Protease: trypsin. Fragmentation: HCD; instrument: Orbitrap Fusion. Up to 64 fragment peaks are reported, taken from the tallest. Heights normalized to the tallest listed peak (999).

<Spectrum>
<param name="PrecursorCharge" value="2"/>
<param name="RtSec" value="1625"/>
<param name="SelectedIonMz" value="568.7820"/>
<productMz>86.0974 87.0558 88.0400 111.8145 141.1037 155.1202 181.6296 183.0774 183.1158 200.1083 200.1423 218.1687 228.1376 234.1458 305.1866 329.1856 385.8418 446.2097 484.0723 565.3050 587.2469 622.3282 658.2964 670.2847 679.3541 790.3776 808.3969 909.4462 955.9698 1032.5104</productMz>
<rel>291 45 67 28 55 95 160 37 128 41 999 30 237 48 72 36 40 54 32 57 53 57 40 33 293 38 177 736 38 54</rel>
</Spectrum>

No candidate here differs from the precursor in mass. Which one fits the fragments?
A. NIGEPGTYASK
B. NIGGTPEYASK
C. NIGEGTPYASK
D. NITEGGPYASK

Answer: D

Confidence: firm, 99%
Explained peaks:
234.15	y2
305.19	y3
565.31	y5
622.33	y6
679.35	y7
808.40	y8
909.45	y9
228.14	b2
329.19	b3
790.38	y8-H2O
87.06	a1
200.14	a2
86.10	immonium L/I